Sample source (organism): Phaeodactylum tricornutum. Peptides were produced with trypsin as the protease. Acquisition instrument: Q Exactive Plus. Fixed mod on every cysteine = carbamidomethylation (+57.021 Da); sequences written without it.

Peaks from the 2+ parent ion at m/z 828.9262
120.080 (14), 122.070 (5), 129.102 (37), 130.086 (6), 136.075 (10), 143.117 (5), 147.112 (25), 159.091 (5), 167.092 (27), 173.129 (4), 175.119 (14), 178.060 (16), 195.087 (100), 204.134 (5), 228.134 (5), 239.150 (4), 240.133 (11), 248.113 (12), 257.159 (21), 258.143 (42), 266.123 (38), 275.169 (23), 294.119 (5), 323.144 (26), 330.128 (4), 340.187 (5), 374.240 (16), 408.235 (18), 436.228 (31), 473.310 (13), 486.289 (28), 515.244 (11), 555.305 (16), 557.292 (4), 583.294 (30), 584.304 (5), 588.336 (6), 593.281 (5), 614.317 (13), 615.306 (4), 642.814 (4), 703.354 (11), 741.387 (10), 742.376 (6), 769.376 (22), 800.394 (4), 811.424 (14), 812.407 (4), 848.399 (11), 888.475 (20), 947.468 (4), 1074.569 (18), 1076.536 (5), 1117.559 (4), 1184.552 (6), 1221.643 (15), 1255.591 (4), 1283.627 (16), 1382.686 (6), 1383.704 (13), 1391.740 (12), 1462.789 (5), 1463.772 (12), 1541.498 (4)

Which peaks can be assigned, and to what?
y1 +K 147.112, y2 +Q 275.169, y3 +V 374.240, y4 +V 473.310, y5 +D 588.336, y6 +D 703.354, y8 +GK 888.475, y9 +W 1074.569, y10 +F 1221.643, y12 +GL 1391.740, y13 +A 1462.789, b2 +GH 195.087, b3 +A 266.123, b4 +G 323.144, b5 +L 436.228, b6 +F 583.294, b7 +W 769.376, b11 1184.552, b12 +V 1283.627, b13 +V 1382.686, y1-H2O 129.102, y1-NH3 130.086, y2-H2O 257.159, y2-NH3 258.143, b3-H2O 248.113, a2 167.092, a5 408.235, a6 555.305, a7 741.387, int VQ 228.134, int DDV 330.128, immonium F 120.080, immonium W 159.091

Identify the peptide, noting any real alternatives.
GHAGLFWGKDDVVQK [secure]

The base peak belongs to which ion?
The m/z 195.087 peak is b2, meaning the first 2 residues (GH), charge 1+.

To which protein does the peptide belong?
Nitrate/nitrite transporter (PTTT1_LOCUS48196, A0A8J9X9F9), residues 434 to 448.

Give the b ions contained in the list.
b2, b3, b4, b5, b6, b7, b11, b12 and b13.